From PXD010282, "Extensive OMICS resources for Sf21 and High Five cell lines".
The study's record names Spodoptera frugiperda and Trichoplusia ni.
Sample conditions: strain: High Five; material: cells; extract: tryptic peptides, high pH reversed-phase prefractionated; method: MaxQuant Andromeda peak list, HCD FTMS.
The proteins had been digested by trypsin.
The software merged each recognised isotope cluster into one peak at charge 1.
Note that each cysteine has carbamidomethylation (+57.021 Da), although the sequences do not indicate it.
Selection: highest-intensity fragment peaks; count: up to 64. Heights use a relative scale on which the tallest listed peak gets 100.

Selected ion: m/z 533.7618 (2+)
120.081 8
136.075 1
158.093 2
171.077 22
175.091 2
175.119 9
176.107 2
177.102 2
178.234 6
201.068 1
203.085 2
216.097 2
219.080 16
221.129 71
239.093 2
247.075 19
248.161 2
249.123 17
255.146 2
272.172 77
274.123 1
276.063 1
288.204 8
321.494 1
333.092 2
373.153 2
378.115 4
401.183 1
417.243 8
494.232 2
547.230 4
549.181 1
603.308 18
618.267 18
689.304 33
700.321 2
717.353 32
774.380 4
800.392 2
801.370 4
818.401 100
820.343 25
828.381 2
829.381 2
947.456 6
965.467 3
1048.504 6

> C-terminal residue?
Arginine, i.e. R.

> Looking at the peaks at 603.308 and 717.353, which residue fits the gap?
With a residue mass of 114.043, asparagine (N) matches the gap of 114.045.

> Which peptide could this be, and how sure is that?
TFTNADEIR
Match probability: 99%

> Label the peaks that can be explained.
175.119 y1, 288.204 y2, 417.243 y3, 603.308 y5, 717.353 y6, 818.401 y7, 965.467 y8, 249.123 b2, 158.093 y1-NH3, 700.321 y6-NH3, 800.392 y7-H2O, 801.370 y7-NH3, 947.456 y8-H2O, 221.129 a2, 216.097 int(TN), 120.081 imm. F